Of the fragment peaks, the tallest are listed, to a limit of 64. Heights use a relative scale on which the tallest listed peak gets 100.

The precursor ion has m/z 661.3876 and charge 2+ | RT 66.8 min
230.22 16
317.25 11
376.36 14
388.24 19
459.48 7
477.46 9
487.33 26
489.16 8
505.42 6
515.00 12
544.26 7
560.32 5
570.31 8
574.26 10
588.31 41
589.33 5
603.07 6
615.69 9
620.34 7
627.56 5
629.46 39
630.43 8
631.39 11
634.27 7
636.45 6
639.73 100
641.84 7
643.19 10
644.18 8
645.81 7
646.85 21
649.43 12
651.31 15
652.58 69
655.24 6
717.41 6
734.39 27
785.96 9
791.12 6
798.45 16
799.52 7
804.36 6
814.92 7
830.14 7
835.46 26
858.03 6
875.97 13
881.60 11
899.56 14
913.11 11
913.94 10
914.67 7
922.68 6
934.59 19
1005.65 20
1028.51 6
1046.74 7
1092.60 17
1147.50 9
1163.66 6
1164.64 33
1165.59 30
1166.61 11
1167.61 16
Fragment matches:
b1+	317.25
b2+	388.24
b3+	487.33
a4+	560.32
b4-H2O+	570.31
b4+	588.31
b4+ isotope	589.33
y5-NH3+	620.34
parent-H2O++	652.58
y6-NH3+	717.41
y6+	734.39
b6+	798.45
b6+ isotope	799.52
y7+	835.46
b7-H2O+	881.60
b7+	899.56
y8+	934.59
y9+	1005.65
b8-H2O+	1028.51
b8+	1046.74
Proposed peptides:
1. (+229.16)-SAVTPLTFTR - 99%
Mods: a TMT 6/10/11-plex tag on the N-terminus
Elemental formula: C57[13C]4H101N14[15N]O17
Monoisotopic mass: 1320.7604 Da
Error: +0.2 ppm
Matched intensity: 38%
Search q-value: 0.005
Protein match: Matrix metalloproteinase-9 (MMP9, P14780)
Measured neutral mass: 1320.761 Da
Residues the ladder does not order: P5-L6, T9-R10

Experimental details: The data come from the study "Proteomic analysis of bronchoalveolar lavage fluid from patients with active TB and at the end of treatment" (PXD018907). Sample from Homo sapiens. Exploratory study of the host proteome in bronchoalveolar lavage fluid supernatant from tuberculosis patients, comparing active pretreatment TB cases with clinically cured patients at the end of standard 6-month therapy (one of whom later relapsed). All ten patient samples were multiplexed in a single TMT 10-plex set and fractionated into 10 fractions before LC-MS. Experimental condition: material: bronchoalveolar lavage fluid supernatant; mixed groups: active TB pretreatment and end of treatment in one TMT set; extract: albumin and IgG depleted, C18 StageTip fractionated peptides; fraction: fraction 7. Protease: trypsin. Which instrument and fragmentation? Orbitrap Fusion Lumos and CID. The fragment scans are low resolution (about ±0.5 m/z).